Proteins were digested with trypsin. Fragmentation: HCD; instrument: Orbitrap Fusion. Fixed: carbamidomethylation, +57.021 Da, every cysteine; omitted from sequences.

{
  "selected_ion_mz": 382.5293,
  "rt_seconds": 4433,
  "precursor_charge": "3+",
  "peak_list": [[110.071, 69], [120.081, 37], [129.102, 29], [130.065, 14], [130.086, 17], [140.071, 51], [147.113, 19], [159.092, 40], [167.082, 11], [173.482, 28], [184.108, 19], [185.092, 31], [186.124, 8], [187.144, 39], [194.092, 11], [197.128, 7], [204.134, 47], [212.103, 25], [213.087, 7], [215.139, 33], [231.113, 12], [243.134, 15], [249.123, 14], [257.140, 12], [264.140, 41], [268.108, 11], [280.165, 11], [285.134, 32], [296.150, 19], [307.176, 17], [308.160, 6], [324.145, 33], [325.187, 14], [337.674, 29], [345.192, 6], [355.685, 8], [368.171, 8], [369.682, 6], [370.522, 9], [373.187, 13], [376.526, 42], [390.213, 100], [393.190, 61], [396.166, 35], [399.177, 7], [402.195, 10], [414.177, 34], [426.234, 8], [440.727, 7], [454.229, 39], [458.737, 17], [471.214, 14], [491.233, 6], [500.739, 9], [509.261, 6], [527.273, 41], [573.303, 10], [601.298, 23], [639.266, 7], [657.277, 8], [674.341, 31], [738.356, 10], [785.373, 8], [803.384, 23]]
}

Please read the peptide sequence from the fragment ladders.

Precursor: m/z 382.5293; charge: 3+; neutral mass: 1144.566 Da.

The y series goes from the C-terminus, and its starting value is water plus a proton (19.018):
y1 147.113: +128.095 = K
y2 204.134: +57.021 = G
y3 390.213: +186.079 = W
y4 527.273: +137.060 = H
y5 674.341: +147.068 = F
y6 803.384: +129.043 = E
Last y ion to MH+: 342.19 = a mass that would fit R + W

That gives (342.19 Da)EFHWGK; these steps do not settle the rest.

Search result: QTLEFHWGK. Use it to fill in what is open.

QTL weighs 342.190, for the gap of 342.19.
Its calculated mass is 1144.567 Da, and the precursor gives 1144.566.

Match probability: 0.99
Peak identities: 110.071 -> immonium H; 120.081 -> immonium F; 129.102 -> y1-H2O; 130.086 -> y1-NH3; 147.113 -> y1; 159.092 -> immonium W; 186.124 -> y2-H2O; 187.144 -> int. TL-CO; 197.128 -> int. TL-H2O; 204.134 -> y2; 212.103 -> b2-H2O; 213.087 -> b2-NH3; 215.139 -> int. TL; 243.134 -> int. LE; 257.140 -> int. FH-CO; 264.140 -> y4 2+; 285.134 -> int. FH; 296.150 -> int. HW-CO; 324.145 -> int. HW; 325.187 -> b3-H2O; 337.674 -> y5 2+; 369.682 -> b6-H2O 2+; 373.187 -> y3-NH3; 376.526 -> precursor-H2O 3+; 390.213 -> y3; 393.190 -> y6-H2O 2+; 396.166 -> int. EFH-H2O; 402.195 -> y6 2+; 414.177 -> int. EFH; 454.229 -> b4-H2O; 458.737 -> y7 2+; 471.214 -> int. FHW; 491.233 -> b8-H2O 2+; 509.261 -> y8 2+; 527.273 -> y4; 601.298 -> b5-H2O; 674.341 -> y5; 738.356 -> b6-H2O; 785.373 -> y6-H2O; 803.384 -> y6